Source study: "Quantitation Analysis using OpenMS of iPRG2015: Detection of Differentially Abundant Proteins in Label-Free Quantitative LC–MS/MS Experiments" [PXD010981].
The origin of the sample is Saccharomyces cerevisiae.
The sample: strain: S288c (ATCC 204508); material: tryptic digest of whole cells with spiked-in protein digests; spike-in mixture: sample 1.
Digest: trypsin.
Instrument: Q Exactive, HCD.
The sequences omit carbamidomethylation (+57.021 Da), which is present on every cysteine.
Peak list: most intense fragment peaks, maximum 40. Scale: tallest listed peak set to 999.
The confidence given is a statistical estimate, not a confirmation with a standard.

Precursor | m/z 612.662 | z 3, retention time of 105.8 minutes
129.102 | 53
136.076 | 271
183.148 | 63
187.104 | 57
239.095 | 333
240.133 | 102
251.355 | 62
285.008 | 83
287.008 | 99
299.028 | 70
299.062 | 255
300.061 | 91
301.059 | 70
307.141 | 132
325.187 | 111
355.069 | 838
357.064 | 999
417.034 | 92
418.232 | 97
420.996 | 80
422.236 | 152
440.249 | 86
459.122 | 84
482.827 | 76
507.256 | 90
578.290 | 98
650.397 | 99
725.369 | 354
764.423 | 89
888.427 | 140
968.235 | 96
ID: PAAVTPLNALYFASLCK, firm, 99%
Elemental formula: C85H134N20O23S; Theoretical neutral mass: 1834.9651 Da; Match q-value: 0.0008; Protein's organism: Saccharomyces cerevisiae; Observed mass: 1834.964 Da; Order not shown by the fragments: P1-A3, V4-T5, P6-L7, A9-L10, S14-L15, C16-K17
Ion assignments:
y6: 725.369
imm Y: 136.076
b5-H2O: 422.236
y7: 888.427
y2: 307.141
internal PLN: 325.187
b3: 240.133
b7: 650.397
y5: 578.290
y4: 507.256
b8: 764.423
b5: 440.249
y1-H2O: 129.102